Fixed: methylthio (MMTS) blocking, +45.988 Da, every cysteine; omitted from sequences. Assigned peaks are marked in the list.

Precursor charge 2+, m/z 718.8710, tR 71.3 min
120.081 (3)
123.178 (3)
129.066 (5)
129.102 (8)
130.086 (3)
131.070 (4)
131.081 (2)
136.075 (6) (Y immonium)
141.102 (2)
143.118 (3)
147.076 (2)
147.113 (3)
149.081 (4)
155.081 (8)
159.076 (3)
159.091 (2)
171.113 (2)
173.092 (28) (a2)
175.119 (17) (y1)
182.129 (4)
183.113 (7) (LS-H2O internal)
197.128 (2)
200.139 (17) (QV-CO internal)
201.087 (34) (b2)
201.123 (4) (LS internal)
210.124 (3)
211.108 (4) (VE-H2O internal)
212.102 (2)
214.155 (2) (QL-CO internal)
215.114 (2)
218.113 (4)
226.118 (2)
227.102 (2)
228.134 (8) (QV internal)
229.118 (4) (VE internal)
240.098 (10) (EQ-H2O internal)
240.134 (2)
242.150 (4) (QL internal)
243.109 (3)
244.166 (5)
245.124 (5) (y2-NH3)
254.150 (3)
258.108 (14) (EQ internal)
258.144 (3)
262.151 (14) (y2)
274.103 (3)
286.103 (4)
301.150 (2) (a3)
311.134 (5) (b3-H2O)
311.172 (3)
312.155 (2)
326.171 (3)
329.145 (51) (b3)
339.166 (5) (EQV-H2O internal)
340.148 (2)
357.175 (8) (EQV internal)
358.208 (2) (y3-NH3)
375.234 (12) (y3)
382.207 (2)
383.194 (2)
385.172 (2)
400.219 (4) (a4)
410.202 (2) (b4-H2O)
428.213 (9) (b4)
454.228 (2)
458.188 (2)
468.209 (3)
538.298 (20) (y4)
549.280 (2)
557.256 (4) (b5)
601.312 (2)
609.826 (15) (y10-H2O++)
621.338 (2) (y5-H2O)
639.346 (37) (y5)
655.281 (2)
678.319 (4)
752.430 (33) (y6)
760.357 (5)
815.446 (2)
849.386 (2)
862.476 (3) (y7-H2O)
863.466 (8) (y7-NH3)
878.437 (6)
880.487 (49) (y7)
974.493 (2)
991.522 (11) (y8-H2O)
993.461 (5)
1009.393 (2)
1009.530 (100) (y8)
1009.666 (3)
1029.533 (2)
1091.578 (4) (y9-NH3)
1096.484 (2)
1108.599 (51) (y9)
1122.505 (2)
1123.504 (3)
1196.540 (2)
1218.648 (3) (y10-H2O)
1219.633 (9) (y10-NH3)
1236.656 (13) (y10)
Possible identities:
  AEQVEQLTYLSR (prob. 99%)
Modifications: none | Formula: C62H101N17O22 | Explained intensity: 78% | Backbone bonds with an ion: 10 of 11 | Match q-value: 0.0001 | From protein: Eukaryotic translation initiation factor 3 subunit C (AXG93_1247s1120, A0A176WN22) | Measured neutral mass: 1435.727 Da | Order taken from the database: A1-E2

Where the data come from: Sample: Marchantia polymorpha. Digestion: trypsin. Instrument used: Orbitrap Exploris 480. Fragmentation used: HCD.